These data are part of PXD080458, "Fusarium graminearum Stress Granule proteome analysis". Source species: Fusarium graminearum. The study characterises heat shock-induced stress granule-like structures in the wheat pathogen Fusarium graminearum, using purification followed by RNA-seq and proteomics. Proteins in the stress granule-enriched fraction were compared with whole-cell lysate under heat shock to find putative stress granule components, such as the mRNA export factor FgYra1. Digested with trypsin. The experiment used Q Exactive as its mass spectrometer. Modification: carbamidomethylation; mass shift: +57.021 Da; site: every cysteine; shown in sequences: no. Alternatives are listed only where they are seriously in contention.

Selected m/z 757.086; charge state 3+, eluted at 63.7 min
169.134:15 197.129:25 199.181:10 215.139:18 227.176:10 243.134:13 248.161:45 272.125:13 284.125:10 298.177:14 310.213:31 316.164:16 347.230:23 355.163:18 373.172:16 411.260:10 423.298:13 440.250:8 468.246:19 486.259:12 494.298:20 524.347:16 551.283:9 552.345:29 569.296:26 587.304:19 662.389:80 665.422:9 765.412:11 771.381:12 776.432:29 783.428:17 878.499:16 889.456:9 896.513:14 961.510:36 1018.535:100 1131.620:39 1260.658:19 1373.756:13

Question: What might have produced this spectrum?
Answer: AAETLTPVLLELGGQNPAFVTK (prob. 0.99)

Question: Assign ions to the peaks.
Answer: 248.161 y_2; 347.230 y_3; 494.298 y_4; 662.389 y_6; 776.432 y_7; 961.510 y_9; 1018.535 y_10; 1131.620 y_11; 1260.658 y_12; 1373.756 y_13; 272.125 b_3; 373.172 b_4; 486.259 b_5; 587.304 b_6; 783.428 b_8; 896.513 b_9; 355.163 b_4-H2O; 468.246 b_5-H2O; 569.296 b_6-H2O; 765.412 b_8-H2O; 878.499 b_9-H2O; 169.134 int(PV-CO); 197.129 int(PV); 199.181 int(LL-CO); 215.139 int(TL); 227.176 int(LL); 243.134 int(LE); 298.177 int(TPV); 310.213 int(PVL); 316.164 int(PAF); 411.260 int(LTPV); 423.298 int(PVLL); 665.422 int(PVLLEL)